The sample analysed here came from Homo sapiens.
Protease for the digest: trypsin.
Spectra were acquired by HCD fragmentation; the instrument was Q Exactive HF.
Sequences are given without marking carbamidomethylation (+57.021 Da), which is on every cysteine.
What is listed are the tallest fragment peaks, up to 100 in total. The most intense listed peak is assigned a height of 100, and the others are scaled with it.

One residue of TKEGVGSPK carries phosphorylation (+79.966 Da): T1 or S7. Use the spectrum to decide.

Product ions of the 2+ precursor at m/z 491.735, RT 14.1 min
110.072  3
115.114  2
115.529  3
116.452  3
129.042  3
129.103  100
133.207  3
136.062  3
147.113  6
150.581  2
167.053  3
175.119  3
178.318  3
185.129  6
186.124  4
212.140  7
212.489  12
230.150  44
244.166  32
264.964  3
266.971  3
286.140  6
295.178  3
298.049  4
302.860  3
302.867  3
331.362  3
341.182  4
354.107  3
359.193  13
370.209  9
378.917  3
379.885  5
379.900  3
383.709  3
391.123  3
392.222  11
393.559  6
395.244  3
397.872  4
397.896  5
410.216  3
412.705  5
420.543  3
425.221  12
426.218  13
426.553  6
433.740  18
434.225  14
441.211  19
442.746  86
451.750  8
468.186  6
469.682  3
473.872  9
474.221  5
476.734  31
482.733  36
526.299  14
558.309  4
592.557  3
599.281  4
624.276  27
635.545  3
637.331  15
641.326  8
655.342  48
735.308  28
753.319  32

Site assignment: S7 (TKEGVGS(ph)PK). The ion evidence from b2 at 230.150, y6 at 624.276 and y7 at 753.319 matches a modified S7 and not a modification on T1.

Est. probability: 99%
Labelled peaks:
147.113  y1
244.166  y2
468.186  y4
624.276  y6
753.319  y7
441.211  y8^2+
230.150  b2
359.193  b3
129.103  y1-H2O
370.209  y4-H3PO4
526.299  y6-H3PO4
655.342  y7-H3PO4
735.308  y7-H2O
392.222  y8-H3PO4^2+
212.140  b2-H2O
341.182  b3-H2O
641.326  b7-H3PO4
442.746  prec-H3PO4^2+
482.733  prec-H2O^2+
286.140  internal EGV